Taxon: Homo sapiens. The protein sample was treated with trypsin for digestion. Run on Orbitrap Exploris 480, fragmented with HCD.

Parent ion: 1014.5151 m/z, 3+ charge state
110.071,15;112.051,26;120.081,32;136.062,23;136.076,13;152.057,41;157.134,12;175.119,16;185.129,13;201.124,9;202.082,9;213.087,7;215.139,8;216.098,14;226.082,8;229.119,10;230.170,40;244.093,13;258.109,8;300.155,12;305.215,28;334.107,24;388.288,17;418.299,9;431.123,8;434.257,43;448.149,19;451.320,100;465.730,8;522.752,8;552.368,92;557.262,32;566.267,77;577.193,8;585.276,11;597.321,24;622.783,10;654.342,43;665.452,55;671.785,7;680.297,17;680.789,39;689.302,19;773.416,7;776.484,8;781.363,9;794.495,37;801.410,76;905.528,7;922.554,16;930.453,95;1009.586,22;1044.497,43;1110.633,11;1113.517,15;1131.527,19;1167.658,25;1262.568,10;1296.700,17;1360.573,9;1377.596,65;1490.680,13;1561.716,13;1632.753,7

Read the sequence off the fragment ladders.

Neutral mass 3040.523 Da (precursor m/z 1014.5151, 3+).

y ions read from the C-terminal end; the starting point is water plus a proton (19.018):
y1 451.320: +432.302 = K(+304.21)
y2 552.368: +101.048 = T
y3 665.452: +113.084 = L/I
y4 794.495: +129.043 = E
y5 922.554: +128.059 = Q
y6 1009.586: +87.032 = S
y7 1110.633: +101.047 = T
y8 1167.658: +57.025 = G
y9 1296.700: +129.042 = E
MH+ minus the last y ion: 1744.83 = a gap, left open

The b ladder begins at 1.007 (a proton) and is read from the N-terminus:
b1 434.257: +433.250 = E with the terminal +304.21
b2 597.321: +163.064 = Y
b3 654.342: +57.021 = G
b4 801.410: +147.068 = F
b5 930.453: +129.043 = E
b6 1044.497: +114.044 = N
b7 1131.527: +87.030 = S
b8 1262.568: +131.041 = M
b9 1377.596: +115.028 = D
b10 1490.680: +113.084 = L/I
b11 1561.716: +71.036 = A
b12 1632.753: +71.037 = A

Given the precursor mass, the b ion at 1632.753 and the y ion at 1296.700 break bonds that are 113.09 apart: L/I

[TMTpro]-EYGFENSMDLAAIEGTSQELTK[TMTpro] matches; calculated mass 3040.520 Da. Telling L from I takes more than these masses.

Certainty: 0.99
Peak identities: 120.081 [F immonium], 136.076 [Y immonium], 157.134 [LA-CO internal], 185.129 [LA internal], 201.124 [DL-CO internal], 202.082 [NS internal], 215.139 [LT internal], 216.098 [SQ internal], 226.082 [EN-H2O internal], 229.119 [DL internal], 244.093 [EN internal], 258.109 [QE internal], 300.155 [DLA internal], 305.215 [intact tag], 334.107 [SMD internal], 434.257 [b1], 448.149 [NSMD internal], 451.320 [y1], 552.368 [y2], 597.321 [b2], 654.342 [b3], 665.452 [y3], 773.416 [a4], 776.484 [y4-H2O], 794.495 [y4], 801.410 [b4], 905.528 [y5-NH3], 922.554 [y5], 930.453 [b5], 1009.586 [y6], 1044.497 [b6], 1110.633 [y7], 1113.517 [b7-H2O], 1131.527 [b7], 1167.658 [y8], 1262.568 [b8], 1296.700 [y9], 1360.573 [b9-NH3], 1377.596 [b9], 1490.680 [b10], 1561.716 [b11], 1632.753 [b12]